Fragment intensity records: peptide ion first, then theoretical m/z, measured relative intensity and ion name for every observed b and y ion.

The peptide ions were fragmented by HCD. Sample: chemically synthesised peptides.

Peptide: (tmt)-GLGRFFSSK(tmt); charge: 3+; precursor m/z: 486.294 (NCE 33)
275.674 5 y(3)²⁺
287.192 11 b(1)
307.203 97 b(4)²⁺
349.208 6 y(4)²⁺
376.276 56 y(1)
380.737 11 b(5)²⁺
400.276 27 b(2)
454.271 12 b(6)²⁺
457.297 20 b(3)
463.308 100 y(2)
497.787 11 b(7)²⁺
529.303 9 y(7)²⁺
541.303 12 b(8)²⁺
585.845 11 y(8)²⁺
697.408 44 y(4)
844.477 32 y(5)

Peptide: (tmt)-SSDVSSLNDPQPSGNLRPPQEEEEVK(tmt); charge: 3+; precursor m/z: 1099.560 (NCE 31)
376.276 6 y(1)
475.344 4 y(2)
519.261 14 b(3)
618.330 4 b(4)
657.343 4 y(9)²⁺
705.362 2 b(5)
733.429 2 y(4)
792.394 4 b(6)
905.478 2 b(7)
969.510 10 y(15)²⁺
992.500 6 b(17)²⁺
1019.521 4 b(8)
1082.066 100 y(17)²⁺
1134.548 67 b(9)
1139.579 2 y(18)²⁺
1313.679 8 y(9)
1340.175 2 y(22)²⁺
1359.659 4 b(11)
1389.709 4 y(23)²⁺

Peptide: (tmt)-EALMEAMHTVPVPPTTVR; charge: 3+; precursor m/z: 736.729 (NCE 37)
175.119 9 y(1)
274.187 2 y(2)
335.698 6 y(6)²⁺
359.213 4 b(1)
430.250 4 b(2)
543.334 10 b(3)
571.780 19 b(8)²⁺
573.336 3 y(5)
622.304 25 b(9)²⁺
670.388 23 y(6)
671.838 2 b(10)²⁺
674.374 11 b(4)
720.365 2 b(11)²⁺
769.457 3 y(7)
803.417 24 b(5)
866.509 100 y(8)
874.454 49 b(6)
965.578 14 y(9)
1005.495 36 b(7)
1066.625 14 y(10)
1203.684 2 y(11)

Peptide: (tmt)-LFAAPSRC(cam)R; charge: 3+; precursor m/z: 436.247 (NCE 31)
175.119 24 y(1)
246.129 2 y(3)²⁺
289.645 1 y(4)²⁺
335.150 8 y(2)
338.171 22 y(5)²⁺
343.254 20 b(1)
373.690 7 y(6)²⁺
409.208 7 y(7)²⁺
482.743 31 y(8)²⁺
486.795 8 b(7)²⁺
490.323 50 b(2)
561.360 100 b(3)
566.810 10 b(8)²⁺
578.283 3 y(4)
632.397 48 b(4)
675.336 13 y(5)
746.373 4 y(6)
816.482 1 b(6)
817.410 3 y(7)
964.478 2 y(8)

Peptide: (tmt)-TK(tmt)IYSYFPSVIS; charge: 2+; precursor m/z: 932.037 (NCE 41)
219.134 8 y(2)
331.218 6 b(1)
607.863 100 b(6)²⁺
681.397 67 b(7)²⁺
688.476 37 b(2)
729.924 5 b(8)²⁺
773.440 5 b(9)²⁺
801.560 29 b(3)
964.623 38 b(4)
1051.655 50 b(5)
1214.719 36 b(6)
1361.787 20 b(7)

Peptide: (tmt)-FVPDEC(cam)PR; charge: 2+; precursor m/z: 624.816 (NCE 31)
175.119 4 y(1)
272.172 10 y(2)
377.239 37 b(1)
432.202 23 y(3)
476.307 54 b(2)
561.245 100 y(4)
676.272 2 y(5)
688.387 77 b(4)
773.325 42 y(6)
817.429 19 b(5)
872.393 18 y(7)
977.460 17 b(6)

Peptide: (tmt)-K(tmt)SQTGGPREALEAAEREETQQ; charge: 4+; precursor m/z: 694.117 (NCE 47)
147.076 61 y(1)
294.218 18 b(1)²⁺
337.734 17 b(2)²⁺
401.763 28 b(3)²⁺
424.259 14 b(8)³⁺
452.287 18 b(4)²⁺
467.273 13 b(9)³⁺
480.798 42 b(5)²⁺
490.952 13 b(10)³⁺
509.308 100 b(6)²⁺
528.647 11 b(11)³⁺
557.835 10 b(7)²⁺
571.661 58 b(12)³⁺
587.428 18 b(1)
595.340 36 b(13)³⁺
619.019 21 b(14)³⁺
635.885 7 b(8)²⁺
662.034 12 b(15)³⁺
700.407 12 b(9)²⁺
735.925 6 b(10)²⁺
790.369 12 y(6)
792.467 6 b(11)²⁺
856.988 36 b(12)²⁺
892.507 13 b(13)²⁺
928.026 9 b(14)²⁺
990.449 7 y(8)
992.547 11 b(15)²⁺
1017.609 7 b(6)
1061.486 19 y(9)
1190.528 11 y(10)
1303.612 9 y(11)
1374.650 6 y(12)

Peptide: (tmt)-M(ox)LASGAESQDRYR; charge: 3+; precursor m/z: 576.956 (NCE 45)
175.119 86 y(1)
247.645 100 y(3)²⁺
305.159 5 y(4)²⁺
338.182 61 y(2)
369.188 14 y(5)²⁺
377.206 25 b(1)
412.704 50 y(6)²⁺
490.290 20 b(2)
494.283 38 y(3)
512.744 8 y(8)²⁺
541.255 28 y(9)²⁺
561.327 8 b(3)
584.771 18 y(10)²⁺
609.310 4 y(4)
620.289 36 y(11)²⁺
648.359 3 b(4)
676.831 17 y(12)²⁺
705.380 13 b(5)
737.369 3 y(5)
776.417 5 b(6)
824.401 6 y(6)
953.444 3 y(7)
1081.502 3 y(9)
1168.534 6 y(10)
1239.571 2 y(11)
1352.655 3 y(12)